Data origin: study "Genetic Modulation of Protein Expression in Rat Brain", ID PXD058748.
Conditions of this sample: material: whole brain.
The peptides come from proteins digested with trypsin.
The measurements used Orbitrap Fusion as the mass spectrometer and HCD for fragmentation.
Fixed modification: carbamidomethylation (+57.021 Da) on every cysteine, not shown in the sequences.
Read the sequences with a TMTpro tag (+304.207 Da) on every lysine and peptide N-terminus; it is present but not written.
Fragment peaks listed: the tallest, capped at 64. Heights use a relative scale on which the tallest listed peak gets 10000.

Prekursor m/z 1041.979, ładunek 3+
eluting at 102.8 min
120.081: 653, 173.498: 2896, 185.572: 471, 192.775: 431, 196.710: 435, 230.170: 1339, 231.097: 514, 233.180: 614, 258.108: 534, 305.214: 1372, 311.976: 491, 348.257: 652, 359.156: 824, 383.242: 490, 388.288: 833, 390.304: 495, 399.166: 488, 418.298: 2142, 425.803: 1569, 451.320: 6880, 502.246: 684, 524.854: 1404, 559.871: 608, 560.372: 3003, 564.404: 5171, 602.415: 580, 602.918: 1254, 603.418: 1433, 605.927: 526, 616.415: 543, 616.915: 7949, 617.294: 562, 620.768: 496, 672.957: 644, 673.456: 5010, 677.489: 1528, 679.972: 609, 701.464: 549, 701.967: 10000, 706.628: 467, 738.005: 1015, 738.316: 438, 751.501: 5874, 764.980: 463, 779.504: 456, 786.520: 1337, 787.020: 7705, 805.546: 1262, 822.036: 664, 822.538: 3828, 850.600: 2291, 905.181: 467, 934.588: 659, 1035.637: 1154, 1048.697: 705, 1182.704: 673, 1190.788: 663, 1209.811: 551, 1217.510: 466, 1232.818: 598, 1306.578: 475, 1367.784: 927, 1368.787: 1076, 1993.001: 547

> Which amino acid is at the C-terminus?
Lysine, K.

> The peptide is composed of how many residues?
It contains 22 residues.

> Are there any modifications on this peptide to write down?
No, none to report.

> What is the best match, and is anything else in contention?
IKPTALIGVAAIGGAFTEQILK
Match confidence: near certain, 99%

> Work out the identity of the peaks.
120.081 imm F, 231.097 internal-TE, 258.108 internal-EQ, 305.214 intact tag, 359.156 internal-TEQ, 390.304 a1, 418.298 b1, 425.803 b2++, 451.320 y1, 524.854 b4++, 560.372 b5++, 564.404 y2, 616.915 b6++, 673.456 b7++, 677.489 y3, 701.967 b8++, 751.501 b9++, 787.020 b10++, 805.546 y4, 822.538 b11++, 850.600 b2, 934.588 y5, 1035.637 y6, 1048.697 b4, 1182.704 y7, 1232.818 b6, 1367.784 y10, 1368.787 y10 13C

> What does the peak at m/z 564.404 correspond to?
The peak at m/z 564.404 is y2: the last 2 residues (LK), charge 1+.

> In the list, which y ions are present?
y1, y2, y3, y4, y5, y6, y7 and y10.

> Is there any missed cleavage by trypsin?
Missed sites: 0.